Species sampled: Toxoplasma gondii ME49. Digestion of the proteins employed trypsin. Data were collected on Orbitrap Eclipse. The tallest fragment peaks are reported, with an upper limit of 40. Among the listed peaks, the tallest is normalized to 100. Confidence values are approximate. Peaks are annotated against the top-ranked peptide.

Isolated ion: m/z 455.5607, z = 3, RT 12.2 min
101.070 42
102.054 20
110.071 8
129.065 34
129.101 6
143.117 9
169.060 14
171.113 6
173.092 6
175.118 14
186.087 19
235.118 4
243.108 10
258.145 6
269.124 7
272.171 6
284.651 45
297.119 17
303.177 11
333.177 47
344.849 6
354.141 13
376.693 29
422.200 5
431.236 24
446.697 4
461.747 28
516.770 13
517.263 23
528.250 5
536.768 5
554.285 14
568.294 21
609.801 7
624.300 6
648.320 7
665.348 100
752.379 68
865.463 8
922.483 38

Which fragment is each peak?
- y1 +R, 175.12
- y2 +Q, 303.18
- y3 +Q, 431.24
- y4 +H, 568.29
- y4^2, 284.65
- y5 +P, 665.35
- y5^2, 333.18
- y6 +S, 752.38
- y6^2, 376.69
- y7 +L, 865.46
- y8 +G, 922.48
- y8^2, 461.75
- y10^2 +GQ, 554.29
- b2 +GA, 129.07
- y5-NH3, 648.32
- y9-H2O^2, 516.77
- y9-NH3^2, 517.26
- y11-H2O^2, 609.80
- b4-H2O, 297.12
- a2, 101.07
- GL-CO internal, 143.12
- GL internal, 171.11
- GQ internal, 186.09
- PH internal, 235.12
- GQG internal, 243.11
- GLS internal, 258.15
- imm E, 102.05
- imm H, 110.07

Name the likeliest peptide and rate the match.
{"GAEGQGLSPHQQR": "very high, 99%"}

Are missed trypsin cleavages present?
No site was missed.